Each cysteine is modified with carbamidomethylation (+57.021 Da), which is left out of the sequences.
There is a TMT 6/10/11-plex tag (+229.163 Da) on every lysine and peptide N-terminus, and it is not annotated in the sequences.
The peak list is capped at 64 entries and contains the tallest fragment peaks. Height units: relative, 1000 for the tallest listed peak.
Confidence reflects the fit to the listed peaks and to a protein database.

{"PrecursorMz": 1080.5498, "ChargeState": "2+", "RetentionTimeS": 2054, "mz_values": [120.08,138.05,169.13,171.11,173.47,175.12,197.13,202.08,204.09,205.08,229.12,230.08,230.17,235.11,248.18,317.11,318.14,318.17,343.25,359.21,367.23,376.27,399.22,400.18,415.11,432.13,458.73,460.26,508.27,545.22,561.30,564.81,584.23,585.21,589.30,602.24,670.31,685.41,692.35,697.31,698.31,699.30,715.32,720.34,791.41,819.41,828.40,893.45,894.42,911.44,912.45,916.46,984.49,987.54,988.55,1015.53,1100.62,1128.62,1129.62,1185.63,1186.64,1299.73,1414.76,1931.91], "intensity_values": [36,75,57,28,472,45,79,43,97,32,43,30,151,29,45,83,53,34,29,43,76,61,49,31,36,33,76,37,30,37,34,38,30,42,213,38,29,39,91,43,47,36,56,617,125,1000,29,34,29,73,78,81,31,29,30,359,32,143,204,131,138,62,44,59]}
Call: ETEMVPVIGIDNSDLLGE
Reliability: confident
Molecular formula: C90[13C]4H155N20[15N]O34S | Calculated mass: 2159.0871 Da | Error: -0.9 ppm | Cleavages seen: 11 of 17 | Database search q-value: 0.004 | Source protein: Aminopeptidase-like protein (CTHT_0065300, G0SG74) | Residues: 222-239 | Cleavage: one end was not made by the enzyme | Order not shown by the fragments: I10-L15, G17-E18
Ions assigned: 169.13 (int. VP-CO), 171.11 (int. IG), 197.13 (int. VP), 202.08 (int. NS), 205.08 (y2), 229.12 (int. ID), 230.08 (int. DN), 230.17 (tag ion), 317.11 (int. DNS), 318.17 (y3), 359.21 (b1), 367.23 (int. PVIG), 399.22 (int. IGID), 400.18 (int. GIDN), 432.13 (int. DNSD), 460.26 (b2), 561.30 (a3), 589.30 (b3), 692.35 (a4), 720.34 (b4), 791.41 (a5), 819.41 (b5), 916.46 (b6), 987.54 (a7), 988.55 (a7 M+1), 1015.53 (b7), 1100.62 (a8), 1128.62 (b8), 1185.63 (b9), 1186.64 (b9 M+1)

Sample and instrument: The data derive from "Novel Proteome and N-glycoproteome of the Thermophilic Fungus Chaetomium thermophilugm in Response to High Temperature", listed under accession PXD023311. Species sampled: Thermochaetoides thermophila. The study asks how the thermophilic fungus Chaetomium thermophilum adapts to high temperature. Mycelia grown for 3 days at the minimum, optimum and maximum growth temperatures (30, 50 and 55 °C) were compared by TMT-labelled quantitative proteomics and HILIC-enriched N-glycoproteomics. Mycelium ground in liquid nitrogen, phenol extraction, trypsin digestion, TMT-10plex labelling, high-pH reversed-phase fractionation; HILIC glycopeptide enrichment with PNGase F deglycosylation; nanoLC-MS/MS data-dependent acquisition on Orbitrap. Conditions of this sample: strain: CGMCC 3.17990; material: mycelium; medium: CCM medium; time: 3 days growth; temperature: 30, 50 and 55 °C mixed in one TMT set; fraction: 3. Enzyme: trypsin. The fragmentation method was HCD, and the measurements were made on Q Exactive Plus.